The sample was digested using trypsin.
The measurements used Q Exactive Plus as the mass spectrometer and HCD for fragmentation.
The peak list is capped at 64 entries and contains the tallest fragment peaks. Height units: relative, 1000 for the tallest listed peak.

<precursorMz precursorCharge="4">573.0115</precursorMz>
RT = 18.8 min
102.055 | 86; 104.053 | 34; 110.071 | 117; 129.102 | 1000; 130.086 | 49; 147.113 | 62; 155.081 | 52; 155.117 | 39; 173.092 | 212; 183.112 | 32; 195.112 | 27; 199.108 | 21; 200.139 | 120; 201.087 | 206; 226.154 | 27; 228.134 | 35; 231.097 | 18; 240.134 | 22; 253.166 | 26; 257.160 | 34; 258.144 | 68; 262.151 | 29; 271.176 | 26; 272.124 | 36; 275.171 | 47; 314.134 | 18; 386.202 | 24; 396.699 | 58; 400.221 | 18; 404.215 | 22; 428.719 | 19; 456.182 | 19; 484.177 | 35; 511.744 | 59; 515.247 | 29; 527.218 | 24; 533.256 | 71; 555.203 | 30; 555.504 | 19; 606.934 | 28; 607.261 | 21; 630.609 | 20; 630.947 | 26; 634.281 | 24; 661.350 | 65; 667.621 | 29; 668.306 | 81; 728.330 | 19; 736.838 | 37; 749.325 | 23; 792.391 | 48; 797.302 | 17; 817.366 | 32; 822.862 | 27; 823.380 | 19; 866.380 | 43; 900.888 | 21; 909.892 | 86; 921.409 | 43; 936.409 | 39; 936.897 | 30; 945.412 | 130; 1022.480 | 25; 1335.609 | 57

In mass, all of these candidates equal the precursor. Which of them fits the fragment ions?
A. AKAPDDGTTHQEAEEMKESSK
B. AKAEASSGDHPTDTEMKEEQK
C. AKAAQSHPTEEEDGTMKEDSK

B = AKAEASSGDHPTDTEMKEEQK.

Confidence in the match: confident, 99%
Labelled peaks: 102.055 = immonium E, 104.053 = immonium M, 110.071 = immonium H, 129.102 = y1-H2O, 130.086 = y1-NH3, 147.113 = y1, 173.092 = int(AE-CO), 183.112 = b2-NH3, 199.108 = int(PT), 200.139 = b2, 201.087 = int(AE), 231.097 = int(TE), 253.166 = b3-H2O, 257.160 = y2-H2O, 258.144 = y2-NH3, 271.176 = b3, 272.124 = int(AEA), 275.171 = y2, 314.134 = int(PTD), 386.202 = y3-H2O, 396.699 = y6 2+, 400.221 = b4, 404.215 = y3, 511.744 = y8 2+, 515.247 = y4-H2O, 533.256 = y4, 606.934 = y16 3+, 630.609 = y17 3+, 630.947 = y17 3+ isotope, 634.281 = b13 2+, 661.350 = y5, 668.306 = y11 2+, 728.330 = y12-NH3 2+, 736.838 = y12 2+, 749.325 = b15 2+, 792.391 = y6, 817.366 = b9, 822.862 = y14 2+, 866.380 = y15 2+, 900.888 = y16-H2O 2+, 909.892 = y16 2+, 936.409 = b10-H2O, 936.897 = y17-NH3 2+, 945.412 = y17 2+, 1022.480 = y8, 1335.609 = y11